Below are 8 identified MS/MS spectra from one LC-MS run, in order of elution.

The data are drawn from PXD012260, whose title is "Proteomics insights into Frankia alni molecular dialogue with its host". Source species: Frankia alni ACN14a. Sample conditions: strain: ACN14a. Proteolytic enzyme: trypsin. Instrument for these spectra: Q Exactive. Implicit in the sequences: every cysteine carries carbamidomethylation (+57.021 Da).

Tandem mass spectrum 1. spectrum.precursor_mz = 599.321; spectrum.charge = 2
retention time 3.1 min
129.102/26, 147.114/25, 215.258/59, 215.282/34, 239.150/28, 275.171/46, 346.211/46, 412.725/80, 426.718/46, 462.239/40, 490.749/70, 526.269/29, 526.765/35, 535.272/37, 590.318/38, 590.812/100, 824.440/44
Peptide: VRHHANHAGAK (confidence 0.90)
Assigned peaks: 147.11 = y1 | 275.17 = y3 | 346.21 = y4 | 426.72 = b7^2+ | 462.24 = b8^2+ | 490.75 = b9^2+ | 526.27 = b10^2+ | 129.10 = y1-H2O | 239.15 = b2-NH3 | 590.32 = parent-H2O^2+ | 590.81 = parent-NH3^2+

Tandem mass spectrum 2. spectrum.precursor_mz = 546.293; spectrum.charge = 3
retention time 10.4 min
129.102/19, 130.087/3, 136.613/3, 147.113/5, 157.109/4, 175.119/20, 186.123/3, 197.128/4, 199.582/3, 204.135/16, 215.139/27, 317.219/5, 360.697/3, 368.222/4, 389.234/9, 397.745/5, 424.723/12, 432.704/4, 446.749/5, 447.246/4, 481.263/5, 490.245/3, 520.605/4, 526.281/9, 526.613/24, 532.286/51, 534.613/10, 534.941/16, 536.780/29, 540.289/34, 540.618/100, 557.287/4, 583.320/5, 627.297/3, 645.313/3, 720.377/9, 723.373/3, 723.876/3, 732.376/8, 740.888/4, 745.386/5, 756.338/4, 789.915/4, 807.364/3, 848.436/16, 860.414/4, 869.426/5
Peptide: RGPGRPRDEELAQR (confidence 0.90)
Assigned peaks: 175.12 = y1 | 745.39 = y6 | 860.41 = y7 | 557.29 = y9^2+ | 740.89 = y13^2+ | 389.23 = b7^2+ | 446.75 = b8^2+ | 157.11 = y1-H2O | 732.38 = y13-NH3^2+ | 723.37 = b13-NH3^2+ | 540.29 = parent-H2O^3+ | 540.62 = parent-NH3^3+ | 723.88 = b13-NH3^2+ iso1

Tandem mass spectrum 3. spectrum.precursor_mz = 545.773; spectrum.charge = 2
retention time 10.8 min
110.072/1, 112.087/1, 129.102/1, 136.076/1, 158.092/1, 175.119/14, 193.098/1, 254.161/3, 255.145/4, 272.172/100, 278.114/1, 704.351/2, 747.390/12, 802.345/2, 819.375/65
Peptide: GYGAAAGRDPR (confidence 0.90)
Assigned peaks: 175.12 = y1 | 272.17 = y2 | 278.11 = b3 | 704.35 = b8 | 819.38 = b9 | 158.09 = y1-NH3 | 254.16 = y2-H2O | 255.15 = y2-NH3 | 802.35 = b9-NH3 | 193.10 = a2 | 112.09 = imm(R-NH3) | 136.08 = imm(Y)

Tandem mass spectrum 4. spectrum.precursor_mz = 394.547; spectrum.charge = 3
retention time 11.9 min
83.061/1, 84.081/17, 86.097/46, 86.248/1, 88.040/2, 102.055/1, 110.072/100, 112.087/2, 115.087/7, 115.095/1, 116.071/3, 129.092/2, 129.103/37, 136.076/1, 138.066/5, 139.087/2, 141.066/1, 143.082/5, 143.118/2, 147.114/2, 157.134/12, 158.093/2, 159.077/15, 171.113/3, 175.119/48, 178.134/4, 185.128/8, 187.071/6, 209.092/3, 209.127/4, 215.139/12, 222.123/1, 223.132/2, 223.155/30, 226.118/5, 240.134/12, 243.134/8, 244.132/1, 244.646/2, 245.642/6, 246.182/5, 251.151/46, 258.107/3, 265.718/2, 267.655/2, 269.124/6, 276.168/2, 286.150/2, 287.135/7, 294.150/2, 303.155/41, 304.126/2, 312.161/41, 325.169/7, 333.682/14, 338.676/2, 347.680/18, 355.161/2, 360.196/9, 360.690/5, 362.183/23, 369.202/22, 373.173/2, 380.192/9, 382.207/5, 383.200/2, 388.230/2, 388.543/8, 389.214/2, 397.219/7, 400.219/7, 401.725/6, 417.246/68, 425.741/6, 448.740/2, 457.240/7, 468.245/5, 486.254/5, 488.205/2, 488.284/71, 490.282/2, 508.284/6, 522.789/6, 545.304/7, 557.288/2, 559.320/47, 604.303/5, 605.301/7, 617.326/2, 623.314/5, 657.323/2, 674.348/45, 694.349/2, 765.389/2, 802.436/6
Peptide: HLEKDAALER (confidence 0.99)
Assigned peaks: 175.12 = y1 | 417.25 = y3 | 209.13 = y3^2+ | 488.28 = y4 | 244.65 = y4^2+ | 559.32 = y5 | 674.35 = y6 | 802.44 = y7 | 401.73 = y7^2+ | 522.79 = y9^2+ | 251.15 = b2 | 380.19 = b3 | 508.28 = b4 | 623.31 = b5 | 312.16 = b5^2+ | 694.35 = b6 | 347.68 = b6^2+ | 765.39 = b7 | 383.20 = b7^2+ | 158.09 = y1-NH3 | 286.15 = y2-H2O | 287.14 = y2-NH3 | 400.22 = y3-NH3 | 657.32 = y6-NH3 | 457.24 = y8-H2O^2+ | 362.18 = b3-H2O | 490.28 = b4-H2O | 245.64 = b4-H2O^2+ | 605.30 = b5-H2O | 303.16 = b5-H2O^2+ | 338.68 = b6-H2O^2+ | 223.16 = a2 | 388.54 = parent-H2O^3+ | 115.09 = internal AA-CO | 143.08 = internal AA | 157.13 = internal AL-CO | 159.08 = internal DA-CO | 185.13 = internal AL | 187.07 = internal DA | 215.14 = internal LE-CO | 243.13 = internal LE | 258.11 = internal DAA | 355.16 = internal EKD-H2O | 373.17 = internal EKD | 486.25 = internal LEKD | 84.08 = imm(K-NH3) | 86.10 = imm(L/I) | 88.04 = imm(D) | 102.06 = imm(E) | 110.07 = imm(H) | 112.09 = imm(R-NH3)

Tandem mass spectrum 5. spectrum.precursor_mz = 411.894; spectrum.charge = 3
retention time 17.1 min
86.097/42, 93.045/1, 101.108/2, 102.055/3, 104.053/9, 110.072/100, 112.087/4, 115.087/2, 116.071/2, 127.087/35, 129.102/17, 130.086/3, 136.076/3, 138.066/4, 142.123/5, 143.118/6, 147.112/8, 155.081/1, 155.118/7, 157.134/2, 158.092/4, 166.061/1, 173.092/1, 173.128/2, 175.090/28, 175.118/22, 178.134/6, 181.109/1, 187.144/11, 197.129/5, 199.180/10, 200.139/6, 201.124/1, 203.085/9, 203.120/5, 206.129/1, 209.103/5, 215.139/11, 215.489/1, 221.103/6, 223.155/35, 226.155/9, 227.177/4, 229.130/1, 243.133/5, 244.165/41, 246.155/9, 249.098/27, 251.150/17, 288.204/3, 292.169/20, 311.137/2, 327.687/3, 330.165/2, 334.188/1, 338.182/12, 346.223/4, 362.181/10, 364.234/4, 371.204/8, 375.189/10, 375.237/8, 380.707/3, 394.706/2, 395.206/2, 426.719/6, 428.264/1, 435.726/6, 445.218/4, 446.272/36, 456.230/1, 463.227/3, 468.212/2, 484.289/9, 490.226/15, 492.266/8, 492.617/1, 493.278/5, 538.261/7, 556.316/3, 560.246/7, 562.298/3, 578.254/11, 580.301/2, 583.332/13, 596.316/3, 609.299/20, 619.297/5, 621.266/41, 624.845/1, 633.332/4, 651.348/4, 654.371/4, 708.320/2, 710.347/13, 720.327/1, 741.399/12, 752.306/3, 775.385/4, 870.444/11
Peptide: HIIESAHASLR (confidence 0.99)
Assigned peaks: 175.12 = y1 | 288.20 = y2 | 375.24 = y3 | 446.27 = y4 | 583.33 = y5 | 292.17 = y5^2+ | 654.37 = y6 | 327.69 = y6^2+ | 741.40 = y7 | 371.20 = y7^2+ | 870.44 = y8 | 435.73 = y8^2+ | 492.27 = y9^2+ | 251.15 = b2 | 364.23 = b3 | 493.28 = b4 | 651.35 = b6 | 394.71 = b7^2+ | 158.09 = y1-NH3 | 428.26 = y4-H2O | 426.72 = y8-H2O^2+ | 346.22 = b3-H2O | 562.30 = b5-H2O | 633.33 = b6-H2O | 223.16 = a2 | 173.13 = internal SL-CO | 181.11 = internal AH-CO | 199.18 = internal II-CO | 201.12 = internal SL | 209.10 = internal AH | 215.14 = internal IE-CO | 227.18 = internal II | 243.13 = internal IE | 330.17 = internal IES | 86.10 = imm(L/I) | 102.06 = imm(E) | 110.07 = imm(H) | 112.09 = imm(R-NH3)

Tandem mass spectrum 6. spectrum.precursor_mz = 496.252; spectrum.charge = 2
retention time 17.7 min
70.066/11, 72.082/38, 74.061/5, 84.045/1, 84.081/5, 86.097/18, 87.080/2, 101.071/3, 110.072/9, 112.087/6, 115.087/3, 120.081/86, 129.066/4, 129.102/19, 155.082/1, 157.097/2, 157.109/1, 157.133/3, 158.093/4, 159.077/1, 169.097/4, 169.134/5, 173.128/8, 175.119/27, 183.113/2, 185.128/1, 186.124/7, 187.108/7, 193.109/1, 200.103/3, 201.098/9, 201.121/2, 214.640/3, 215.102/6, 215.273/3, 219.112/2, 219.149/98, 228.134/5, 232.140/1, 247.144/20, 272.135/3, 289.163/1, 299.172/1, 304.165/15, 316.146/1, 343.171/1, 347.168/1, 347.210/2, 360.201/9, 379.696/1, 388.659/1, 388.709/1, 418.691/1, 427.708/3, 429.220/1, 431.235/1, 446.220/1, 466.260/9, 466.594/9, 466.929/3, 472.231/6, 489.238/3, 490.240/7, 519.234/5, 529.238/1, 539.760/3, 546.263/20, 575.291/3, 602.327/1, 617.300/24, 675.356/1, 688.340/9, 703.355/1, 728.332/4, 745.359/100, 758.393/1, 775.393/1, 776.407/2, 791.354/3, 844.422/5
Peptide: FVGAAGEANR (confidence 0.99)
Assigned peaks: 175.12 = y1 | 289.16 = y2 | 360.20 = y3 | 489.24 = y4 | 546.26 = y5 | 617.30 = y6 | 688.34 = y7 | 745.36 = y8 | 844.42 = y9 | 247.14 = b2 | 304.17 = b3 | 157.11 = y1-H2O | 158.09 = y1-NH3 | 272.14 = y2-NH3 | 343.17 = y3-NH3 | 529.24 = y5-NH3 | 728.33 = y8-NH3 | 219.15 = a2 | 101.07 = internal GA-CO | 129.07 = internal GA | 129.10 = internal VG-CO | 157.10 = internal VG | 200.10 = internal GAA | 228.13 = internal VGA | 299.17 = internal VGAA | 72.08 = imm(V) | 84.05 = imm(E-H2O) | 112.09 = imm(R-NH3) | 120.08 = imm(F)

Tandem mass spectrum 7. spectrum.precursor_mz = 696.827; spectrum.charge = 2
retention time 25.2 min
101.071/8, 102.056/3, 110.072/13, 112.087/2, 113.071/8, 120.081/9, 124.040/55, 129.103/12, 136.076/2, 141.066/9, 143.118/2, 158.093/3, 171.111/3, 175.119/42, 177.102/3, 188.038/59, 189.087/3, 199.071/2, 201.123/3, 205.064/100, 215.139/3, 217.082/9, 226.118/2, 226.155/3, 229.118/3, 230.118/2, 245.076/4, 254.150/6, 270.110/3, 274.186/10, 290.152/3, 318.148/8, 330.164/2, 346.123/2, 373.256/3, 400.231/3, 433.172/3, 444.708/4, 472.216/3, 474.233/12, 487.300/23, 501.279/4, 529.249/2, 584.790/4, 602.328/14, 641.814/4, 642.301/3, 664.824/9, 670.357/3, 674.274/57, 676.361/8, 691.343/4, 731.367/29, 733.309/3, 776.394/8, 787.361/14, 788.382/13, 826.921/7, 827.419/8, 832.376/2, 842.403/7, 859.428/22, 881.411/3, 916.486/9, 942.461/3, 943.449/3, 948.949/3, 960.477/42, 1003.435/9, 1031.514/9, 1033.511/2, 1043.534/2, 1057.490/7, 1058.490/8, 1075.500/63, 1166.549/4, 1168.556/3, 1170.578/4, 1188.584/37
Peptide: GM(ox)IDTQEDNVVR (confidence 0.99)
Assigned peaks: 175.12 = y1 | 274.19 = y2 | 373.26 = y3 | 487.30 = y4 | 602.33 = y5 | 731.37 = y6 | 859.43 = y7 | 960.48 = y8 | 1075.50 = y9 | 1188.58 = y10 | 205.06 = b2 | 318.15 = b3 | 433.17 = b4 | 158.09 = y1-NH3 | 842.40 = y7-NH3 | 942.46 = y8-H2O | 943.45 = y8-NH3 | 1057.49 = y9-H2O | 529.25 = y9-H2O^2+ | 1170.58 = y10-H2O | 141.07 = b2-CH4SO | 254.15 = b3-CH4SO | 290.15 = a3 | 664.82 = parent-CH4SO^2+ | 189.09 = internal DT-CO | 199.07 = internal DT-H2O | 201.12 = internal ID-CO | 217.08 = internal DT | 229.12 = internal ID | 245.08 = internal ED | 330.16 = internal IDT | 101.07 = imm(Q) | 102.06 = imm(E) | 112.09 = imm(R-NH3) | 1058.49 = y9-H2O iso1

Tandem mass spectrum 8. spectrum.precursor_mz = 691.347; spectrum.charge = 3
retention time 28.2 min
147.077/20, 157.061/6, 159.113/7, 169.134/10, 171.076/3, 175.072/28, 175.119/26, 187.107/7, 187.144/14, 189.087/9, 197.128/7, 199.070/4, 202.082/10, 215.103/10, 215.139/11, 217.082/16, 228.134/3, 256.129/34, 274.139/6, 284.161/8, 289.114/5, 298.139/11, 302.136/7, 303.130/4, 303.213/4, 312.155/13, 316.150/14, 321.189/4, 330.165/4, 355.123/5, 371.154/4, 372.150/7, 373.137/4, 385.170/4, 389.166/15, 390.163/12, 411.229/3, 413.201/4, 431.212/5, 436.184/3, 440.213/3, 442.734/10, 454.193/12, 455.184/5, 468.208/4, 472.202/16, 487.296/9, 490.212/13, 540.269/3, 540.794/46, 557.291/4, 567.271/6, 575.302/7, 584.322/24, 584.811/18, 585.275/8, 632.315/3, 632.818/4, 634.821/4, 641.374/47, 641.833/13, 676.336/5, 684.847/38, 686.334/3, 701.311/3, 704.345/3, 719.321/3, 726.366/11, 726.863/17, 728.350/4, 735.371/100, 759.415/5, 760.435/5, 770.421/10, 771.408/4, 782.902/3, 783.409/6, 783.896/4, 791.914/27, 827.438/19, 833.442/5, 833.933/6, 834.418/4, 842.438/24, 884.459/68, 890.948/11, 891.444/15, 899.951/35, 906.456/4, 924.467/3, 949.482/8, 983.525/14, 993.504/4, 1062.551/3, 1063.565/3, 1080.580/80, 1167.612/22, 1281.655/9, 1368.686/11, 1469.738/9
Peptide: SSVDTITSNSPVGGEGPPSKR (confidence 0.99)
Assigned peaks: 175.12 = y1 | 303.21 = y2 | 487.30 = y4 | 641.37 = y6 | 321.19 = y6^2+ | 770.42 = y7 | 827.44 = y8 | 884.46 = y9 | 442.73 = y9^2+ | 983.53 = y10 | 1080.58 = y11 | 540.79 = y11^2+ | 1167.61 = y12 | 1281.66 = y13 | 1368.69 = y14 | 684.85 = y14^2+ | 1469.74 = y15 | 735.37 = y15^2+ | 791.91 = y16^2+ | 842.44 = y17^2+ | 899.95 = y18^2+ | 949.48 = y19^2+ | 175.07 = b2 | 274.14 = b3 | 389.17 = b4 | 490.21 = b5 | 704.35 = b7 | 575.30 = y12-H2O^2+ | 632.82 = y13-NH3^2+ | 676.34 = y14-NH3^2+ | 726.37 = y15-H2O^2+ | 726.86 = y15-NH3^2+ | 782.90 = y16-H2O^2+ | 890.95 = y18-H2O^2+ | 891.44 = y18-NH3^2+ | 157.06 = b2-H2O | 256.13 = b3-H2O | 371.15 = b4-H2O | 472.20 = b5-H2O | 686.33 = b7-H2O | 147.08 = a2 | 159.11 = internal SV-CO | 169.13 = internal PV-CO | 171.08 = internal TS-H2O | 187.11 = internal SV | 187.14 = internal TI-CO | 189.09 = internal TS | 197.13 = internal PV | 199.07 = internal DT-H2O | 202.08 = internal SN | 215.10 = internal VD | 215.14 = internal TI | 217.08 = internal DT | 284.16 = internal SPV | 289.11 = internal SNS | 298.14 = internal VDT-H2O | 302.14 = internal SVD | 303.13 = internal TSN | 312.16 = internal DTI-H2O | 316.15 = internal VDT | 330.17 = internal DTI | 390.16 = internal TSNS | 431.21 = internal DTIT | 440.21 = internal PVGGE